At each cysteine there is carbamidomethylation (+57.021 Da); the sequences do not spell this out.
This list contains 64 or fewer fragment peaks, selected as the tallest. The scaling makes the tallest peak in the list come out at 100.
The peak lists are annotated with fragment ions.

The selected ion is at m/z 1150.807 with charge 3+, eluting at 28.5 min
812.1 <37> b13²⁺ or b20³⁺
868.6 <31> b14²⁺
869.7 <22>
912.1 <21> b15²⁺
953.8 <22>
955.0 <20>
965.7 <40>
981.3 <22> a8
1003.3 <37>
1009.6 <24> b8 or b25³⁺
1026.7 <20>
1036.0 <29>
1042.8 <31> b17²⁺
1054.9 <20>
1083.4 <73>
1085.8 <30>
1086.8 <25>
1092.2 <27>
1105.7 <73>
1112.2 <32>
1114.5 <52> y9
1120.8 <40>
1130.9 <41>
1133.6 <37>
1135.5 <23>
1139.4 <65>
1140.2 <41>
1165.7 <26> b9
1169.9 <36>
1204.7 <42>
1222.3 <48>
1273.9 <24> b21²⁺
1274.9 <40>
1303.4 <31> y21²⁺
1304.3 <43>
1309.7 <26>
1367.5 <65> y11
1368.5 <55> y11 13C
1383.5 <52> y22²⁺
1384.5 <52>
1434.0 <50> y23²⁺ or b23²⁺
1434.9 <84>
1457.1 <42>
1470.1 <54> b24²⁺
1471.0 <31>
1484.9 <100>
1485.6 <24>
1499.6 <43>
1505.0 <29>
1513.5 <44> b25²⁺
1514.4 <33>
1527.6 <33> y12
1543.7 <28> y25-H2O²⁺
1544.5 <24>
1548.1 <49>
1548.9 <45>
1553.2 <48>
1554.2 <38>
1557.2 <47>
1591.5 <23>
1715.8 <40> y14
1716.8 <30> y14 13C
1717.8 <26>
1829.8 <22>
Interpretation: VSCHTTCYRPTCVISTCPRPLCCASSCC
Estimated probability: 99%
Not ruled out: none
Modifications: only the fixed ones | Chemical formula: C135H220N44O46S8 | Calculated monoisotopic mass: 3449.3994 Da | Cleavages seen: 11 of 27 | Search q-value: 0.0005 | Measured neutral mass: 3449.399 Da | Order not fixed by the main ion series: V1-T6, Y8-R9, P10-I14, P18-R19, P20-L21, C22-A24, S26-C28

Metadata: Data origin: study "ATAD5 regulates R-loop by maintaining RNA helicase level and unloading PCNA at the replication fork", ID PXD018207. Derived from Homo sapiens. The sample: strain: HEK293T; material: nuclear extract; extract: Strep-Tactin pull-down. Cleavage enzyme: trypsin. Fragmentation was carried out by CID, with Orbitrap Fusion Lumos as the instrument. The fragment scans are low resolution (about ±0.5 m/z).